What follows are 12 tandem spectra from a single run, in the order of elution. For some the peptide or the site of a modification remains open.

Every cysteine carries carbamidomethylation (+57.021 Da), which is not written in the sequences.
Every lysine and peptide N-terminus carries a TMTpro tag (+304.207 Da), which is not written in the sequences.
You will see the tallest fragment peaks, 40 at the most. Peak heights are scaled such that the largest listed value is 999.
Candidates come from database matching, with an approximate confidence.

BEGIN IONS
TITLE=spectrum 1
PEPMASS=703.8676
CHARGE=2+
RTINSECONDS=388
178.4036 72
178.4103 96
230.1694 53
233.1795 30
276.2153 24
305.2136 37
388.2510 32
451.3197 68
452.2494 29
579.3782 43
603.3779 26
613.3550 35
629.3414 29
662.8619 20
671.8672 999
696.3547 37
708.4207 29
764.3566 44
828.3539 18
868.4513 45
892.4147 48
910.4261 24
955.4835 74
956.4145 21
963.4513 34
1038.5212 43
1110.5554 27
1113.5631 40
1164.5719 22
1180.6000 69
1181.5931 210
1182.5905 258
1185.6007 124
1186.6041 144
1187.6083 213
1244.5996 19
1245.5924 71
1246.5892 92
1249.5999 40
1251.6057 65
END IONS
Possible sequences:
1. M[Oxidation]SDNMGK 0.70
2. something unlisted 0.30
Neutral mass: 1405.721 Da
Peak labels: 305.2136 = whole tag | 451.3197 = y1 | 452.2494 = b1 | 671.8672 = p-CH4SO++ | 868.4513 = y5 | 892.4147 = b6-CH4SO | 955.4835 = y6 | 956.4145 = b6

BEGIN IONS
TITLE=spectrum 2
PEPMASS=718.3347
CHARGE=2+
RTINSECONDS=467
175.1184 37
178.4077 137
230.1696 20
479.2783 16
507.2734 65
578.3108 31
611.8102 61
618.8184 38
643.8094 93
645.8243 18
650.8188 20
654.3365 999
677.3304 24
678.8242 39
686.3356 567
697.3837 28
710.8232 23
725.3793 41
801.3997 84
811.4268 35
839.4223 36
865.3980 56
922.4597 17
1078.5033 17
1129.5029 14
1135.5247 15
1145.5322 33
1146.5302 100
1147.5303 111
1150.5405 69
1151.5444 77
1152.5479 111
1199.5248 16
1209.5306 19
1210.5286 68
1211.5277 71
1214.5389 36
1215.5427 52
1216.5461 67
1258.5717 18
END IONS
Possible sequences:
1. SDAFNM[Oxidation]QM[Oxidation]R 0.90
Molecular formula: C52[13C]7H95N15[15N]2O20S2
Matched intensity: 27%
Neutral mass: 1434.655 Da
Peak labels: 175.1184 = y1 | 479.2783 = a2 | 507.2734 = b2 | 578.3108 = b3 | 686.3356 = p-CH4SO++ | 697.3837 = a4 | 725.3793 = b4 | 811.4268 = a5 | 839.4223 = b5 | 865.3980 = y7-CH4SO | 922.4597 = b6-CH4SO

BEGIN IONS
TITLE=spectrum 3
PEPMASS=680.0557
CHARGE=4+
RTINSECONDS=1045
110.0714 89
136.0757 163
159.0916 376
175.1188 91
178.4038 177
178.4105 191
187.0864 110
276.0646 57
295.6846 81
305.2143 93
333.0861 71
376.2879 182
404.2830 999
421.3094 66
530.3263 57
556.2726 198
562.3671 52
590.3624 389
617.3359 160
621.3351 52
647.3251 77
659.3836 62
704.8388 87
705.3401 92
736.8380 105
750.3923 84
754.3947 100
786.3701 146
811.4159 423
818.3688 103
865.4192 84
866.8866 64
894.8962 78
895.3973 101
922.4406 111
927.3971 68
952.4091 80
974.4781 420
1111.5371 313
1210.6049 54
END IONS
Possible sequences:
1. VWCDGCYDM[Oxidation]VHYGHSNQLR 0.99
Molecular formula: C110[13C]7H170N32[15N]2O35S3
Matched intensity: 80%
Neutral mass: 2716.194 Da
Peak labels: 110.0714 = imm H | 136.0757 = imm Y | 159.0916 = imm W | 175.1188 = y1 | 276.0646 = int CD | 305.2143 = whole tag | 333.0861 = int CDG | 376.2879 = a1 | 404.2830 = b1 | 556.2726 = y9++ | 562.3671 = a2 | 590.3624 = b2 | 617.3359 = y5 | 704.8388 = y12-CH4SO++ | 705.3401 = y12-CH4SO++ M+1 | 736.8380 = y12++ | 750.3923 = b3 | 754.3947 = y6 | 786.3701 = y13-CH4SO++ | 811.4159 = y7 | 818.3688 = y13++ | 865.4192 = b4 | 922.4406 = b5 | 974.4781 = y8 | 1111.5371 = y9 | 1210.6049 = y10

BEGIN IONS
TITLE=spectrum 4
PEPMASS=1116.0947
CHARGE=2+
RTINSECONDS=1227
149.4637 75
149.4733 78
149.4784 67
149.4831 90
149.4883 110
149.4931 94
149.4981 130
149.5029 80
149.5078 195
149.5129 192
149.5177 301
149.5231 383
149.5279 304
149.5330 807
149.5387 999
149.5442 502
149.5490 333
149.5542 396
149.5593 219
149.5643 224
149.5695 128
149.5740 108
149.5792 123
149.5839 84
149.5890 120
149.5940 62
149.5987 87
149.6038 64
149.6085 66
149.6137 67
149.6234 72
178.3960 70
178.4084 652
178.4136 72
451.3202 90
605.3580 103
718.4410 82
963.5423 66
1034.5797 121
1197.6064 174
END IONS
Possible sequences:
1. SNVLTGSAPQQDYDK 0.90
Molecular formula: C84[13C]14H157N21[15N]4O33
Matched intensity: 8%
Neutral mass: 2230.175 Da
Peak labels: 451.3202 = y1 | 605.3580 = b3 | 718.4410 = b4 | 963.5423 = b7 | 1034.5797 = b8 | 1197.6064 = y7

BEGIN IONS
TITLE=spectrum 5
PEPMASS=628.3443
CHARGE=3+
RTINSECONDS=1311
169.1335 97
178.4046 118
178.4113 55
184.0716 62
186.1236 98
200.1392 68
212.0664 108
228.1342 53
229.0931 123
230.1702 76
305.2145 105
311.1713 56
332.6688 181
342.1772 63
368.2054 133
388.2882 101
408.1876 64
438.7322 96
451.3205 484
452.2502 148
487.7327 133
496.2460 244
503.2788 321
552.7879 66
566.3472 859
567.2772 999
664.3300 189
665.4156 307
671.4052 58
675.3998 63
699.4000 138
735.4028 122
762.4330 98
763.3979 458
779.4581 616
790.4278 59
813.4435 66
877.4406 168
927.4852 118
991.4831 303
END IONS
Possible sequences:
1. M[Oxidation]DPVNNINVDK 0.99
Molecular formula: C68[13C]14H137N17[15N]4O26S
Matched intensity: 76%
Neutral mass: 1882.011 Da
Peak labels: 200.1392 = int NI-CO | 228.1342 = int NI | 229.0931 = int NN | 305.2145 = whole tag | 311.1713 = int PVN | 342.1772 = int NNI | 451.3205 = y1 | 452.2502 = b1 | 503.2788 = b2-CH4SO | 566.3472 = y2 | 567.2772 = b2 | 664.3300 = b3 | 665.4156 = y3 | 699.4000 = b4-CH4SO | 735.4028 = a4 | 762.4330 = y4-NH3 | 763.3979 = b4 | 779.4581 = y4 | 813.4435 = b5-CH4SO | 877.4406 = b5 | 927.4852 = b6-CH4SO | 991.4831 = b6

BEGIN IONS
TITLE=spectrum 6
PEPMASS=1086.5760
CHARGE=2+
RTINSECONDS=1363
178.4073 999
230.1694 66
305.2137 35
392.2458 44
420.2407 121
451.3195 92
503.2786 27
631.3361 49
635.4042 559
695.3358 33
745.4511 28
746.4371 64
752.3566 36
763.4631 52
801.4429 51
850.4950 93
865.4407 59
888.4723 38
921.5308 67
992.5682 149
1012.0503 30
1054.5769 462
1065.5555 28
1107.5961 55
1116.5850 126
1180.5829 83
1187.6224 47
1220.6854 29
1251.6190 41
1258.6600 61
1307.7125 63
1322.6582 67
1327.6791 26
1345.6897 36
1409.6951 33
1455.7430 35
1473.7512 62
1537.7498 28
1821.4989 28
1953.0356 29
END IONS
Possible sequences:
1. DM[Oxidation]QGLSLDAASQPSK 0.99
Molecular formula: C79[13C]14H156N20[15N]4O32S
Matched intensity: 70%
Neutral mass: 2171.137 Da
Peak labels: 305.2137 = whole tag | 392.2458 = a1 | 420.2407 = b1 | 451.3195 = y1 | 503.2786 = b2-CH4SO | 631.3361 = b3-CH4SO | 635.4042 = y3 | 695.3358 = b3 | 745.4511 = y4-H2O | 746.4371 = y4-NH3 | 752.3566 = b4 | 763.4631 = y4 | 801.4429 = b5-CH4SO | 850.4950 = y5 | 865.4407 = b5 | 888.4723 = b6-CH4SO | 921.5308 = y6 | 992.5682 = y7 | 1054.5769 = p-CH4SO++ | 1065.5555 = b7 | 1107.5961 = y8 | 1116.5850 = b8-CH4SO | 1180.5829 = b8 | 1187.6224 = b9-CH4SO | 1220.6854 = y9 | 1251.6190 = b9 | 1258.6600 = b10-CH4SO | 1307.7125 = y10 | 1322.6582 = b10 | 1345.6897 = b11-CH4SO | 1409.6951 = b11 | 1473.7512 = b12-CH4SO | 1537.7498 = b12

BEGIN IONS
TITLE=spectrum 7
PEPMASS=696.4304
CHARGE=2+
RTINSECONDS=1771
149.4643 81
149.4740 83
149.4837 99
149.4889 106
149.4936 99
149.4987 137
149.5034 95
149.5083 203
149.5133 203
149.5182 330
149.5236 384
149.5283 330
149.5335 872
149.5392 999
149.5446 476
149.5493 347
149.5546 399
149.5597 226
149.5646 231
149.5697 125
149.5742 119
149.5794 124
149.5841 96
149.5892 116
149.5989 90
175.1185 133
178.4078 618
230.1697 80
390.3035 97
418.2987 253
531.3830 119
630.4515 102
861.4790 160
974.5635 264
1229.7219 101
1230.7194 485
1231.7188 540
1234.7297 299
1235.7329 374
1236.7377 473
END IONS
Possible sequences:
1. LIVTGTSIQR 0.90
Molecular formula: C55[13C]7H111N15[15N]2O18
Matched intensity: 11%
Neutral mass: 1390.846 Da
Peak labels: 175.1185 = y1 | 390.3035 = a1 | 418.2987 = b1 | 531.3830 = b2 | 630.4515 = b3 | 861.4790 = y8 | 974.5635 = y9

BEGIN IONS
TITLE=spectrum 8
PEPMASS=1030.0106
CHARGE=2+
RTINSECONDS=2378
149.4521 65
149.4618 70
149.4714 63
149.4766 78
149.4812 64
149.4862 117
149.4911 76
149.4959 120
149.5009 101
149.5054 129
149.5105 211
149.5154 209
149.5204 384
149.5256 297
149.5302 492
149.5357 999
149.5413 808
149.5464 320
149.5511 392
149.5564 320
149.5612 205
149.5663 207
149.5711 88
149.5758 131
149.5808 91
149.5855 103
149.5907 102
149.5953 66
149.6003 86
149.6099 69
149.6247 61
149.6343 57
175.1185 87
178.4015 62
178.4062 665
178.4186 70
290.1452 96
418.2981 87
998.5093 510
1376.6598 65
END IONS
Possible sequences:
1. ISDFGQM[Oxidation]ASGLNIDDR 0.60
2. something unlisted 0.40
Neutral mass: 2058.007 Da
Peak labels: 175.1185 = y1 | 290.1452 = y2 | 418.2981 = b1

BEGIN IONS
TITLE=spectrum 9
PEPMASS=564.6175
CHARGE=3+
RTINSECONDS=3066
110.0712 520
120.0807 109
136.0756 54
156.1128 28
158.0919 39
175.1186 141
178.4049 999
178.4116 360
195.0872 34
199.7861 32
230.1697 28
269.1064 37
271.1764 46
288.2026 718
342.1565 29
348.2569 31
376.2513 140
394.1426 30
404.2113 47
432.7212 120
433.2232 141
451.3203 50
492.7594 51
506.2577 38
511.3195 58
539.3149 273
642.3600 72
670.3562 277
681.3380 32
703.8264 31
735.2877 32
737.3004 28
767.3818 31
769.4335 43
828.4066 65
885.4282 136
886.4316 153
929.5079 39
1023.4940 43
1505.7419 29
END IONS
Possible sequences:
1. AYMHGFFMDIR 0.99
Molecular formula: C72[13C]7H115N17[15N]2O18S2
Matched intensity: 62%
Neutral mass: 1690.831 Da
Peak labels: 110.0712 = imm H | 120.0807 = imm F | 136.0756 = imm Y | 158.0919 = y1-NH3 | 175.1186 = y1 | 195.0872 = int HG | 269.1064 = int MH | 271.1764 = y2-NH3 | 288.2026 = y2 | 342.1565 = int HGF | 348.2569 = a1 | 376.2513 = b1 | 394.1426 = int FMD | 404.2113 = b4++ | 432.7212 = b5++ | 506.2577 = b6++ | 511.3195 = a2 | 539.3149 = b2 | 642.3600 = a3 | 670.3562 = b3 | 681.3380 = y5 | 828.4066 = y6 | 885.4282 = y7 | 886.4316 = y7 M+1

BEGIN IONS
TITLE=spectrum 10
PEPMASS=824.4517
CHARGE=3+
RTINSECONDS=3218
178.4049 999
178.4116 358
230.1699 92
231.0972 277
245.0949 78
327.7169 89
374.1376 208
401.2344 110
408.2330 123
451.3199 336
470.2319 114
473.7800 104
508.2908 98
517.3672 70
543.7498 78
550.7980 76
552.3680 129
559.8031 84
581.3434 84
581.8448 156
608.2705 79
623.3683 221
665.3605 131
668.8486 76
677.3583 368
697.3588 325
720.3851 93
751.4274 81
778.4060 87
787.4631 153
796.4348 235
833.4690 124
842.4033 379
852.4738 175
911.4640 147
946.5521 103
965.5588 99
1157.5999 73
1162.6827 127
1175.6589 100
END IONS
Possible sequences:
1. VIHM[Oxidation]FSTAEGLLTQGDK 0.99
Molecular formula: C97[13C]14H181N23[15N]4O33S
Matched intensity: 24%
Neutral mass: 2470.333 Da
Peak labels: 327.7169 = b3++ | 401.2344 = b4++ | 451.3199 = y1 | 517.3672 = b2 | 559.8031 = b7-H2O++ | 623.3683 = y3 | 668.8486 = b9++ | 697.3588 = b10++ | 751.4274 = y4 | 852.4738 = y5 | 965.5588 = y6

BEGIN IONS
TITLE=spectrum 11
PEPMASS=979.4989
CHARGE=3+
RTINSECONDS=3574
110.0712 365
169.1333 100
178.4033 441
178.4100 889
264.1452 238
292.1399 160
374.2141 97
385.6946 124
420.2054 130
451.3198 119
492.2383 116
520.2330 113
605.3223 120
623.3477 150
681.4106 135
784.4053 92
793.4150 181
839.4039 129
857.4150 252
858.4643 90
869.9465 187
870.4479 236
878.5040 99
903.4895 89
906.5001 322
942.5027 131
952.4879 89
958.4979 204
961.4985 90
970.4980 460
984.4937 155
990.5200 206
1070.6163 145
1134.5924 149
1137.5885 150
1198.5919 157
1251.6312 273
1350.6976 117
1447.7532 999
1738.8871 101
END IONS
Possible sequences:
1. GFNM[Oxidation]SIPMPGHPVNFSSVTLEQAR 0.90
Molecular formula: C123[13C]7H203N33[15N]2O38S2
Matched intensity: 61%
Neutral mass: 2935.475 Da
Peak labels: 110.0712 = imm H | 292.1399 = int PGH | 374.2141 = y3 | 520.2330 = int PMPGH | 623.3477 = b3 | 793.4150 = b5-CH4SO | 839.4039 = b5-H2O | 857.4150 = b5 | 869.9465 = y16++ | 870.4479 = y16++ M+1 | 903.4895 = y8 | 906.5001 = b6-CH4SO | 942.5027 = a6 | 952.4879 = b6-H2O | 970.4980 = b6 | 990.5200 = y9 | 1134.5924 = b8-CH4SO | 1137.5885 = y10 | 1198.5919 = b8 | 1251.6312 = y11 | 1350.6976 = y12 | 1447.7532 = y13 | 1738.8871 = y16

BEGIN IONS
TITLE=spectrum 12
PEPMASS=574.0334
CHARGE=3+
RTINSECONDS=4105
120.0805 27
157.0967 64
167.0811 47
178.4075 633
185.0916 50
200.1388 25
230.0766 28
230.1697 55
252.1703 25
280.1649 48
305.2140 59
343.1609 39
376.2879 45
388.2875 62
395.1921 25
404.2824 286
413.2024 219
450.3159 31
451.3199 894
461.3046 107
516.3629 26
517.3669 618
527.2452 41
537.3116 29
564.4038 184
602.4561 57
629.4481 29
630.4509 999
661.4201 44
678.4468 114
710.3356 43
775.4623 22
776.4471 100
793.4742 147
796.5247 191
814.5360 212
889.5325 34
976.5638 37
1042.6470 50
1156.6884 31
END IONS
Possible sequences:
1. VILPSIDNIK 0.99
Molecular formula: C67[13C]14H140N14[15N]4O21
Matched intensity: 80%
Neutral mass: 1719.078 Da
Peak labels: 157.0967 = int PS-CO | 167.0811 = int PS-H2O | 185.0916 = int PS | 230.0766 = int DN | 305.2140 = whole tag | 343.1609 = int IDN | 376.2879 = a1 | 404.2824 = b1 | 413.2024 = int PSID | 451.3199 = y1 | 517.3669 = b2 | 527.2452 = int PSIDN | 537.3116 = y7-NH3++ | 564.4038 = y2 | 602.4561 = a3 | 630.4509 = b3 | 661.4201 = y3-NH3 | 678.4468 = y3 | 775.4623 = y4-H2O | 776.4471 = y4-NH3 | 793.4742 = y4 | 796.5247 = b5-H2O | 814.5360 = b5 | 889.5325 = y5-NH3 | 976.5638 = y6-NH3 | 1042.6470 = b7 | 1156.6884 = b8

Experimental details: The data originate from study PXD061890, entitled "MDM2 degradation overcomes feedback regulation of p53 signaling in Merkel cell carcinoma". Sampled organism(s): Homo sapiens. The protein sample was treated with trypsin for digestion. Instrument: Orbitrap Fusion Lumos, HCD.